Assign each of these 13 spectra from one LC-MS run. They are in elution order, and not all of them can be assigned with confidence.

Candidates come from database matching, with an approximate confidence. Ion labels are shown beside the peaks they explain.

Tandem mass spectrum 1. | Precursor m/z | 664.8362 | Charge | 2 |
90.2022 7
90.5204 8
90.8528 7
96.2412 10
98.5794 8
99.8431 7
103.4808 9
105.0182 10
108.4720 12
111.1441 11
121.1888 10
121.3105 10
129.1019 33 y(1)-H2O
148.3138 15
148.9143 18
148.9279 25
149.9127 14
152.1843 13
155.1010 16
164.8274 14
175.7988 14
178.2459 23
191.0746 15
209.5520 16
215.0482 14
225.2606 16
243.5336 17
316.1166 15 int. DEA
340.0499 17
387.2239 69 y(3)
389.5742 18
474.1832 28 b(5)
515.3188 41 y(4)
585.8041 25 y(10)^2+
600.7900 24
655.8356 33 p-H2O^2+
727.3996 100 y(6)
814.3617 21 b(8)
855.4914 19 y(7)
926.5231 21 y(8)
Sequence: GTDEAKPDKPE[Methyl]K
Conf.: fairly confident

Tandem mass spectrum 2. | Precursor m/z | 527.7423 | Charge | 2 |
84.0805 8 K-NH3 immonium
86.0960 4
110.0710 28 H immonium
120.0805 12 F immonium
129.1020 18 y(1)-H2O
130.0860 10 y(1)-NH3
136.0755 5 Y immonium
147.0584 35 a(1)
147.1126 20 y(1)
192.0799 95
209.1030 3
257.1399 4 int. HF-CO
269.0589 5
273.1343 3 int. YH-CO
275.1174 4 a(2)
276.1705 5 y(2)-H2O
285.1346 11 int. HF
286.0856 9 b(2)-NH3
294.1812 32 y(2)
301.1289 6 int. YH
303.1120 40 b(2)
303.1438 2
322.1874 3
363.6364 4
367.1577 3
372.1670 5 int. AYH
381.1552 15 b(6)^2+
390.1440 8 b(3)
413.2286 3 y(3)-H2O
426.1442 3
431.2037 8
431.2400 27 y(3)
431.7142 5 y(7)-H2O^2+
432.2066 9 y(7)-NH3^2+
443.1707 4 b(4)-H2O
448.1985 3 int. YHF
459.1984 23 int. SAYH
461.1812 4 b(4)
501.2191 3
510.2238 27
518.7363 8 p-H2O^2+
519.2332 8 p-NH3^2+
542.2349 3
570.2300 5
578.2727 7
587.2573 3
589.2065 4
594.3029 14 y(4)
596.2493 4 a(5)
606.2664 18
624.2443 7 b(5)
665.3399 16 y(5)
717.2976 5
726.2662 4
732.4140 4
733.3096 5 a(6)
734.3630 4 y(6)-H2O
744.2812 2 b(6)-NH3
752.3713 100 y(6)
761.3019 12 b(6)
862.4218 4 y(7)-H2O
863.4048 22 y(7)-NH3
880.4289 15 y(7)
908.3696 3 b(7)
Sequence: [Carbamyl]-MQSAYHFK
Conf.: leaning

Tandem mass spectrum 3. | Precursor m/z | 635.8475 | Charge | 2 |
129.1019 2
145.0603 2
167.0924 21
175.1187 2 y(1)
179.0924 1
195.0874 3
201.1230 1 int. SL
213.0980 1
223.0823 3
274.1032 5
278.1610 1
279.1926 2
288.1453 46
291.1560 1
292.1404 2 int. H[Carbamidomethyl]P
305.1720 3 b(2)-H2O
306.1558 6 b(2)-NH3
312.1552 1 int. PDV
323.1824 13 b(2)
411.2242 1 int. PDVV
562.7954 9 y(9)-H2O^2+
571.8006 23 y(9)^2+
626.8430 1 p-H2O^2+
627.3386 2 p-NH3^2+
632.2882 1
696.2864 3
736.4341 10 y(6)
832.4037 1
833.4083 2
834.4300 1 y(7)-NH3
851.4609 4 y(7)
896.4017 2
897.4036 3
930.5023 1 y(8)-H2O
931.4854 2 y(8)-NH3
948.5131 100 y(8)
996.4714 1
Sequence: KH[Carbamidomethyl]PDVVYSLR
Conf.: leaning

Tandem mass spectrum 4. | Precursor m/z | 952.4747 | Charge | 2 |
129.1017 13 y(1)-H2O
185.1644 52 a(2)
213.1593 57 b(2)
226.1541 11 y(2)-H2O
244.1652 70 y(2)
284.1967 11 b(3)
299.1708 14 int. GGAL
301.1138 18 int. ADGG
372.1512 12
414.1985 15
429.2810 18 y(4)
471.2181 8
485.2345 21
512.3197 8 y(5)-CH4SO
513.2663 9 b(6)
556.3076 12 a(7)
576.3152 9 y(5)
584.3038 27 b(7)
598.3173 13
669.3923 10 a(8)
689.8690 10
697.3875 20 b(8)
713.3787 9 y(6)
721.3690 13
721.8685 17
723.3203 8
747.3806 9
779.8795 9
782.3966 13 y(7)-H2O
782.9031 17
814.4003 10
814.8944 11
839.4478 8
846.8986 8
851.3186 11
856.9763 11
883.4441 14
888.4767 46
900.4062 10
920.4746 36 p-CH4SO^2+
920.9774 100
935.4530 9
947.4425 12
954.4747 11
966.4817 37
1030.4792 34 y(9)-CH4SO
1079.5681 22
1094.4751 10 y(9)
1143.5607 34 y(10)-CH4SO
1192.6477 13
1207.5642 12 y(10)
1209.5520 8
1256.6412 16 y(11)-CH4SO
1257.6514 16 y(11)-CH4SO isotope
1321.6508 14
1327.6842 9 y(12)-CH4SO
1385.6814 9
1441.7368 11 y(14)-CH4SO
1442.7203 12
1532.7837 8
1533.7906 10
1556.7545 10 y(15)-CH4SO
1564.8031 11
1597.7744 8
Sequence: VLADGGALIM[Dioxidation]MSHM[Oxidation]GKPK
Conf.: tentative
Alternative assignments: VLADGGALIMM[Dioxidation]SHM[Oxidation]GKPK (doubtful)
These differ only in where the modification sits.

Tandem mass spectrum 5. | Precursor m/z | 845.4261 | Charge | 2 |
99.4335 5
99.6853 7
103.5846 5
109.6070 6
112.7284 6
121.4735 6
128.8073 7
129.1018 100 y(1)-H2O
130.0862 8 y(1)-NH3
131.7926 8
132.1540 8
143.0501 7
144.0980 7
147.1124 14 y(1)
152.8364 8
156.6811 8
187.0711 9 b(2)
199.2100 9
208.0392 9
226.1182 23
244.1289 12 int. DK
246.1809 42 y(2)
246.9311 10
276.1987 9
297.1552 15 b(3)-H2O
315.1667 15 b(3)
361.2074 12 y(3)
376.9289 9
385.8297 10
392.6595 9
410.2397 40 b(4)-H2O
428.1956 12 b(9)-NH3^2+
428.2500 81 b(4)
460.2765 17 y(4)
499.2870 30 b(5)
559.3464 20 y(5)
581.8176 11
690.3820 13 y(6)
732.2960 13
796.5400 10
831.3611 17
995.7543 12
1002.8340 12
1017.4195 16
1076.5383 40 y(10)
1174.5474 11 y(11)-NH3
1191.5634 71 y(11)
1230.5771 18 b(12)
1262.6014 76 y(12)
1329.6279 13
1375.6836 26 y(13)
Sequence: ADKLAN[Deamidated]GSNQMVVDVK
Conf.: confident

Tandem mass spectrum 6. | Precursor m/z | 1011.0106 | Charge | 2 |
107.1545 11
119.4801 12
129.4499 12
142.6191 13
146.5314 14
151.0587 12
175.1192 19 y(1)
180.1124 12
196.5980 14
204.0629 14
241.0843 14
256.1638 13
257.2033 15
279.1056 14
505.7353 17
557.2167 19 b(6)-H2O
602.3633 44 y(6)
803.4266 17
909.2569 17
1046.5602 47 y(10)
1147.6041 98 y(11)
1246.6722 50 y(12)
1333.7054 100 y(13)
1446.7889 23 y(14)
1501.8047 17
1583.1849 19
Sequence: VDDSGTISVTSNKN[Deamidated]GASVLR
Conf.: fairly confident

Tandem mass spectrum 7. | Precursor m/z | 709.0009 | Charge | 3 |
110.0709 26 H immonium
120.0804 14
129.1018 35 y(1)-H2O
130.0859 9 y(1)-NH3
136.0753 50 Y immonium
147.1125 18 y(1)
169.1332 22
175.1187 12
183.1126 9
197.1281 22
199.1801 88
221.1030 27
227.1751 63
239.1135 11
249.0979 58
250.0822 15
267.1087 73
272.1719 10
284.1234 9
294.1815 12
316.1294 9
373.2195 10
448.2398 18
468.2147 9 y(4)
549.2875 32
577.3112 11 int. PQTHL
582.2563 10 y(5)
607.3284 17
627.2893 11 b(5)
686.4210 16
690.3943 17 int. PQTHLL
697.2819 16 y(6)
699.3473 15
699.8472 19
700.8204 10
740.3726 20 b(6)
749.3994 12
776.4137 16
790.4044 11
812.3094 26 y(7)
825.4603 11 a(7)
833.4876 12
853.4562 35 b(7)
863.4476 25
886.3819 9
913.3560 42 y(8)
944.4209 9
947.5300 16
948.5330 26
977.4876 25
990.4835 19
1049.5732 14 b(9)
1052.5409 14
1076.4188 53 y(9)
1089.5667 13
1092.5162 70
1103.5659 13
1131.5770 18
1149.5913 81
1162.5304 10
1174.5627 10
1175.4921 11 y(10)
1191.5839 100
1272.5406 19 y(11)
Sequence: YPQTHLLPVYTDDNTGM[Dioxidation]K
Conf.: fairly confident

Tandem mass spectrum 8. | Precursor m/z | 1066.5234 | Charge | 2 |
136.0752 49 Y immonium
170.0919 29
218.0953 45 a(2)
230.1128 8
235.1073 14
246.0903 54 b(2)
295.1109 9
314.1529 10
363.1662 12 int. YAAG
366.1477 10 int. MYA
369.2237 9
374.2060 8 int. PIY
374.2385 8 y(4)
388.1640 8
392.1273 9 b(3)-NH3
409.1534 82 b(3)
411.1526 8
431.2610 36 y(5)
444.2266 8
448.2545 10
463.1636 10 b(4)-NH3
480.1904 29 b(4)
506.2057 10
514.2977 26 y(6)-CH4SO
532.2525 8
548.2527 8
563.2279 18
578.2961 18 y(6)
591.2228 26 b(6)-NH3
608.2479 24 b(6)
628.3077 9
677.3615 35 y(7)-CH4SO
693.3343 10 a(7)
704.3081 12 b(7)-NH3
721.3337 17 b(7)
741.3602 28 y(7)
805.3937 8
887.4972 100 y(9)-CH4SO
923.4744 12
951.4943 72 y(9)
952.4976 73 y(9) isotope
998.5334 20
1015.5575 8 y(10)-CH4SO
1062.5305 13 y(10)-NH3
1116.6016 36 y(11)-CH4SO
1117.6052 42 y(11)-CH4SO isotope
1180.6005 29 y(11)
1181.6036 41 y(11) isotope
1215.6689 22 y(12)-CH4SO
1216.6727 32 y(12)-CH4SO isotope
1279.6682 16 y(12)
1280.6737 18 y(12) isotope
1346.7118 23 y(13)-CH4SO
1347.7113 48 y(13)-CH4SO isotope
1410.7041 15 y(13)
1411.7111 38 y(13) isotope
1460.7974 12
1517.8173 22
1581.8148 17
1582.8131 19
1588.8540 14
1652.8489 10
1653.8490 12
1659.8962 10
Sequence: NMYAAGIMVTQPIYM[Oxidation]GGGIK isolated at M+1
Conf.: confident

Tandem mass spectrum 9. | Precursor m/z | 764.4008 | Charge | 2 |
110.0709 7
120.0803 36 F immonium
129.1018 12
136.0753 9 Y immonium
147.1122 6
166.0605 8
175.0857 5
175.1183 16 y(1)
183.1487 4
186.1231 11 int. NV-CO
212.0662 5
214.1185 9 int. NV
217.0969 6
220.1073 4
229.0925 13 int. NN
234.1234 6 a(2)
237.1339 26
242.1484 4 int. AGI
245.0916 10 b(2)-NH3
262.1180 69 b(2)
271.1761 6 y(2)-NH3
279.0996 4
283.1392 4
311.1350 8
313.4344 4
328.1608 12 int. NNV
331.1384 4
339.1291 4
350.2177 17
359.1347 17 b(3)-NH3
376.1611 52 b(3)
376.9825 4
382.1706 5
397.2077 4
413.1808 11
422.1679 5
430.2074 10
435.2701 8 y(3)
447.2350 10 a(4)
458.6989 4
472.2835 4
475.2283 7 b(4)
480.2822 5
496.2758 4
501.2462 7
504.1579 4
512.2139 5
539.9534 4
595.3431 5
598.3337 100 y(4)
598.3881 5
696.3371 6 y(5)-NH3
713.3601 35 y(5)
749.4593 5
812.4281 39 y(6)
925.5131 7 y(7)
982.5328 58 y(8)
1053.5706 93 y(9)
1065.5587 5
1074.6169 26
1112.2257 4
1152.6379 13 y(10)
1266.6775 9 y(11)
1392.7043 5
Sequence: FNNVAGIVN[Deamidated]YFIR
Conf.: confident

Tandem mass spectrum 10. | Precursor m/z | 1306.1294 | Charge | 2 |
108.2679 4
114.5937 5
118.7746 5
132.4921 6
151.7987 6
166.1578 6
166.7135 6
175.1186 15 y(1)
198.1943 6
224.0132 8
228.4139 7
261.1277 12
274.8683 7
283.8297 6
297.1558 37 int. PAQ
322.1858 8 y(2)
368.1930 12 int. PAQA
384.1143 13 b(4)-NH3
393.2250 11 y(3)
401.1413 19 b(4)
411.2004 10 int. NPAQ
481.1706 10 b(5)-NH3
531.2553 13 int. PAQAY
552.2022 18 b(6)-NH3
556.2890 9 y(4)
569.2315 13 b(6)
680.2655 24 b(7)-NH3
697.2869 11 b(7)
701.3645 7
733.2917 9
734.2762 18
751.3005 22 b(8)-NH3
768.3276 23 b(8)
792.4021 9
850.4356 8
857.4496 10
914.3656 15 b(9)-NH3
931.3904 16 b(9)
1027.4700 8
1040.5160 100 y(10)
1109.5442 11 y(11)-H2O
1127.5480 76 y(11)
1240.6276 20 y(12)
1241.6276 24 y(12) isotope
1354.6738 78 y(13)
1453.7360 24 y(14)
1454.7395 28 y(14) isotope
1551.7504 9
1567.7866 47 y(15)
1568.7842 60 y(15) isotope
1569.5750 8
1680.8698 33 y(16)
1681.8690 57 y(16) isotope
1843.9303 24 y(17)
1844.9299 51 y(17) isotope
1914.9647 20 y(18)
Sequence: NGN[Deamidated]NPAQAYLNVNLSPSASAAYAFR
Conf.: tentative
Alternative assignments: N[Deamidated]GNNPAQAYLNVNLSPSASAAYAFR (doubtful); NGNN[Deamidated]PAQAYLNVNLSPSASAAYAFR (doubtful)
These differ only in where the modification sits.

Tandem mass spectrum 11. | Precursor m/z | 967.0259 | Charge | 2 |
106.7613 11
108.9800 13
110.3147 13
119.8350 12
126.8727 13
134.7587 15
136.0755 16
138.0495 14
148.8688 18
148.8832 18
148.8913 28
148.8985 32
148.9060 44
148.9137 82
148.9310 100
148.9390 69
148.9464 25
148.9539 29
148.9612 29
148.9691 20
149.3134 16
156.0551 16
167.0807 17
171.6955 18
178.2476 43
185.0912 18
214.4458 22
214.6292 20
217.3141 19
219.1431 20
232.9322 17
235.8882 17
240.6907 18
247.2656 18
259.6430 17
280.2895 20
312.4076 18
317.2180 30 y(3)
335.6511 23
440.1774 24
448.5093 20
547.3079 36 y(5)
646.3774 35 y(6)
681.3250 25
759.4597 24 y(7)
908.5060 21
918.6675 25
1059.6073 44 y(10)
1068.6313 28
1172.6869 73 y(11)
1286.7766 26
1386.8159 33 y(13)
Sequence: DGTTTATILTQAIVTEGLK
Conf.: fairly confident

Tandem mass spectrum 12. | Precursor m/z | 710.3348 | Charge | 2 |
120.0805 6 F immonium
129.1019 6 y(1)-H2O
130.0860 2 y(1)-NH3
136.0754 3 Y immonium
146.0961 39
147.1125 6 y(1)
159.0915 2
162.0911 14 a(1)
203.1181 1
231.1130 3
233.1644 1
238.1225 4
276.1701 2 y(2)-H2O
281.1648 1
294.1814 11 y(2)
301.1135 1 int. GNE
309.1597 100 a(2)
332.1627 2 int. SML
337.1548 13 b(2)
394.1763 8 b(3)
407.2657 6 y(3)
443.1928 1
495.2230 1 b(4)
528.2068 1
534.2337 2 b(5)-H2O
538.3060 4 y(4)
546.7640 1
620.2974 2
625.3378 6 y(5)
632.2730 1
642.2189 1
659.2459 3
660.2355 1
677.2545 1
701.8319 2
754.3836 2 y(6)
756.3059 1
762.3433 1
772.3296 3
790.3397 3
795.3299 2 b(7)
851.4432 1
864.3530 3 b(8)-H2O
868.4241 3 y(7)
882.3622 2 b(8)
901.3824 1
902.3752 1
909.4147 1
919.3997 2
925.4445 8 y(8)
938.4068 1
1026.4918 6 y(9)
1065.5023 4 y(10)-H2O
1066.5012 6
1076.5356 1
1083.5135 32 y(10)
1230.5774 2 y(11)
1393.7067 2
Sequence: [Delta:H(2)C(2)]-YFGTGNESMLFK
Conf.: leaning

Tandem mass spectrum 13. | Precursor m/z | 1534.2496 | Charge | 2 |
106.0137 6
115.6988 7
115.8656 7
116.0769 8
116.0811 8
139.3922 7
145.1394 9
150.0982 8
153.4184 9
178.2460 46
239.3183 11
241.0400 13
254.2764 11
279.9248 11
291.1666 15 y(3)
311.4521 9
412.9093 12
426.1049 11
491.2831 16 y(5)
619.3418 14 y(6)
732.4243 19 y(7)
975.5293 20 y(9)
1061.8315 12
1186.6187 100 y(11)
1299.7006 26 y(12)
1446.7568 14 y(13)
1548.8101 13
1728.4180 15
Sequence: AMGMTNLSVN[Deamidated]GTDNLTFLPNGWLQSLSGK
Conf.: tentative
Alternative assignments: AMGMTNLSVNGTDNLTFLPNGWLQSLSGK isolated at M+1 (doubtful); AMGMTNLSVNGTDN[Deamidated]LTFLPNGWLQSLSGK (doubtful); AMGMTN[Deamidated]LSVNGTDNLTFLPNGWLQSLSGK (doubtful)
The extra dalton could be deamidation or an isotope peak.

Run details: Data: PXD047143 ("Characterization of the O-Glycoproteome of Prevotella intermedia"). This sample is of Prevotella intermedia ATCC 25611 = DSM 20706 origin. The proteins were cleaved with trypsin. The peptides were measured on Orbitrap Fusion Lumos.